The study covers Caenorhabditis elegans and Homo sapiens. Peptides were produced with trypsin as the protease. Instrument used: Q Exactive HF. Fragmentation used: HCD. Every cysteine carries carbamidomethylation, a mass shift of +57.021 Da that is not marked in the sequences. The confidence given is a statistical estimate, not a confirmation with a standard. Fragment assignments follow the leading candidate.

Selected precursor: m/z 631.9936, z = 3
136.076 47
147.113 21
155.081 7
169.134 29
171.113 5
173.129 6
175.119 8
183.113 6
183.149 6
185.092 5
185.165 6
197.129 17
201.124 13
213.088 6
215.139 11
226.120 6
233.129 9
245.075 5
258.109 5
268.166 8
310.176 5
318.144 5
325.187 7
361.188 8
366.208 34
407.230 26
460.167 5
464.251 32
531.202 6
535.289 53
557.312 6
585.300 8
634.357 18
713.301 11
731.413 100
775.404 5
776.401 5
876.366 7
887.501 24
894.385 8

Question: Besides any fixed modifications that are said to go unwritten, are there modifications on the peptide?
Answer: None.

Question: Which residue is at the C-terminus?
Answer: K, lysine.

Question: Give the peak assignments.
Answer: 147.113 -> y1 +K, 310.176 -> y2 +Y, 407.230 -> y3 +P, 464.251 -> y4 +G, 535.289 -> y5 +A, 634.357 -> y6 +V, 731.413 -> y7 +P, 366.208 -> y7^2+, 887.501 -> y9 +GV, 201.124 -> b2 +LS, 894.385 -> b8, 183.113 -> b2-18, 876.366 -> b8-18, 173.129 -> a2, 155.081 -> internal-GP, 169.134 -> internal-VP-28, 171.113 -> internal-LG, 197.129 -> internal-VP, 226.120 -> internal-AGP, 245.075 -> internal-DE, 258.109 -> internal-EQ, 268.166 -> internal-PVA, 318.144 -> internal-GPY, 325.187 -> internal-PVAG, 460.167 -> internal-SDEQ, 585.300 -> internal-PVAGPY, 136.076 -> imm(Y)

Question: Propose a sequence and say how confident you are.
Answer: LSDEQASYLGVPVAGPYK
Match confidence: high

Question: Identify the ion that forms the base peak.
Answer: The identity of the m/z 731.413 peak is y7: the last 7 residues (PVAGPYK), charge 1+.

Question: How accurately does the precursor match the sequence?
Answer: That is an error of +3.7 ppm, since the calculated m/z is 631.9913.